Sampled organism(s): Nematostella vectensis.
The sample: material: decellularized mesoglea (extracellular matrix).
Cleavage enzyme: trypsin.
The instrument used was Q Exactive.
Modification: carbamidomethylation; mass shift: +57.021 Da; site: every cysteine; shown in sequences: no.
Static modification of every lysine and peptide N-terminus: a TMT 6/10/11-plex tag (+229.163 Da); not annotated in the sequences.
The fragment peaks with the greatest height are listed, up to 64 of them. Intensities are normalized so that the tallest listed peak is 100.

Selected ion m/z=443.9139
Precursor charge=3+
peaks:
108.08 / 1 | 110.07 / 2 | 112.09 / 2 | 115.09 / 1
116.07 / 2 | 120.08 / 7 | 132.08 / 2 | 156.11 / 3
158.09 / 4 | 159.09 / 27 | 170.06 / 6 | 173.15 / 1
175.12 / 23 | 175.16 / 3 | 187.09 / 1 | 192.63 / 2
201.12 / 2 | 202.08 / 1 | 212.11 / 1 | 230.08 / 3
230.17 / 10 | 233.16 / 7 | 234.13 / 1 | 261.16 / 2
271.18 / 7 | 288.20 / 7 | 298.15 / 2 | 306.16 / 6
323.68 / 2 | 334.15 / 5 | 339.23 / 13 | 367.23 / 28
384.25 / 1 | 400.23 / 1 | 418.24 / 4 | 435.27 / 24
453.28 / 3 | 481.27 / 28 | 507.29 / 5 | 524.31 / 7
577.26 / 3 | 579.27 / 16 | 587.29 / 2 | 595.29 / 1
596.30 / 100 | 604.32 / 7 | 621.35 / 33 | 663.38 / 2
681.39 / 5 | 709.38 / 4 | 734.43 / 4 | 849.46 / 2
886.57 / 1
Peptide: HNDIWFIR
Confidence: 99%
Modifications: only the fixed ones; Calculated monoisotopic mass: 1328.7192 Da; Cleavages seen: 7 of 7; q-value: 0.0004; From protein: HEBP2 protein (NEMVEDRAFT_v1g125664, A7SP48); Taxon: Nematostella vectensis; Residues whose order the peaks leave open: none
Fragment annotation: imm(H) (110.07), imm(R-NH3) (112.09), imm(F) (120.08), y1-NH3 (158.09), imm(W) (159.09), y1 (175.12), int ND-CO (202.08), int ND (230.08), cleaved tag (230.17), int FI-CO (233.16), int FI (261.16), y2-NH3 (271.18), y2 (288.20), int WF-CO (306.16), int WF (334.15), a1 (339.23), b1 (367.23), y3-NH3 (418.24), y3 (435.27), a2 (453.28), b2 (481.27), b3-NH3 (579.27), b3 (596.30), y4-NH3 (604.32), y4 (621.35), a4 (681.39), b4 (709.38), y5 (734.43), y6 (849.46)